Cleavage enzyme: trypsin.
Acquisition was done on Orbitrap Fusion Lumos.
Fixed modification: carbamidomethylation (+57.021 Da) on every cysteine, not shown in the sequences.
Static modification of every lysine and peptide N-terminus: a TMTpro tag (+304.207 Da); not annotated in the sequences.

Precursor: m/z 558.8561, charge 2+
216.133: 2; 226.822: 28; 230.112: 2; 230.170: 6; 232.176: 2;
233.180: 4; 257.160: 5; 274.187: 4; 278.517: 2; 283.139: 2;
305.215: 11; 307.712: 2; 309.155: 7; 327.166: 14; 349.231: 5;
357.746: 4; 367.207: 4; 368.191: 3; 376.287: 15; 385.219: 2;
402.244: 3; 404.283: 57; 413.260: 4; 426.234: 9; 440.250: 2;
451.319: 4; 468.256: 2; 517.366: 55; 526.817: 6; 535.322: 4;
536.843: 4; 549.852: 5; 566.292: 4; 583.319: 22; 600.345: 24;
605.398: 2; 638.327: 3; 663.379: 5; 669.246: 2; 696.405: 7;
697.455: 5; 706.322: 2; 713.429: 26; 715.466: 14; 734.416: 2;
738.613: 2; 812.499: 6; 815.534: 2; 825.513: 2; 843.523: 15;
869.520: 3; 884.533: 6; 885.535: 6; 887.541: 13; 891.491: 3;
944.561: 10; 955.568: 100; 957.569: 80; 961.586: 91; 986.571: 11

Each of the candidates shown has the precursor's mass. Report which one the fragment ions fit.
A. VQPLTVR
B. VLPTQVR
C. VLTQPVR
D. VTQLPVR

Answer: B
b and y ions that find a matching peak: 4 for A, 8 for B, 6 for C and 4 for D.

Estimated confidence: high
Explained peaks: y2-NH3+ (257.160), y2+ (274.187), tag ion (305.215), int PTQ-H2O (309.155), int PTQ (327.166), a1+ (376.287), y3-NH3+ (385.219), y3+ (402.244), b1+ (404.283), int PTQV (426.234), int LPTQ (440.250), b2+ (517.366), p-H2O++ (549.852), y5-NH3+ (583.319), y5+ (600.345), y6-NH3+ (696.405), b4-H2O+ (697.455), y6+ (713.429), b4+ (715.466), a5+ (815.534), b5-H2O+ (825.513), b5+ (843.523)